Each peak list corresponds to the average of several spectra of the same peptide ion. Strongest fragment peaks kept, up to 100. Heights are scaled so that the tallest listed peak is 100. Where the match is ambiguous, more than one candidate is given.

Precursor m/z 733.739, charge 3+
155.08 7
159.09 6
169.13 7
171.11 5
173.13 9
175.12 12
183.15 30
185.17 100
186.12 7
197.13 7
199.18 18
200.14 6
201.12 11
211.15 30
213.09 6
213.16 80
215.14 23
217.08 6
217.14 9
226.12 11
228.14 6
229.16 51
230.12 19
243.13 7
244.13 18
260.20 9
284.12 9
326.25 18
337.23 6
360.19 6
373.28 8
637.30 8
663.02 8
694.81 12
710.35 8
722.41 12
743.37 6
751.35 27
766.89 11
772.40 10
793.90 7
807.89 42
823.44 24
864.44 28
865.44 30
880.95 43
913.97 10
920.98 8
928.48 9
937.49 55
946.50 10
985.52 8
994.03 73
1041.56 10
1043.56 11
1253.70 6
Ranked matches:
#1 LVILDILSRDDSHGYELIK (prob. 99%)
Modifications: none; Theoretical neutral mass: 2198.1947 Da; Intensity explained: 53%; Bond coverage: 11 of 18; Protein: Transcriptional regulator YqjI (yqjI, P64588); Protein positions: 65-83; Organism: Escherichia coli; Order not fixed by the main ion series: S8-D11, S12-H13, G14-E16, I18-K19
Matched peaks: 185.17: a2, 213.16: b2, 994.03: y17^2+, 937.49: y16^2+, 880.95: y15^2+, 823.44: y14^2+, 215.14: EL-CO internal, 326.25: b3, 722.41: y6, 201.12: LS internal, 1043.56: y18^2+, 766.89: y13^2+, 946.50: y8, 913.97: b16^2+, 260.20: y2, 173.13: LS-CO internal, 373.28: y3, 663.02: y17^3+, 985.52: y17-NH3^2+, 710.35: y12^2+, 243.13: EL internal, 1253.70: b11

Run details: The sample material stems from Escherichia coli. Fragmentation: HCD.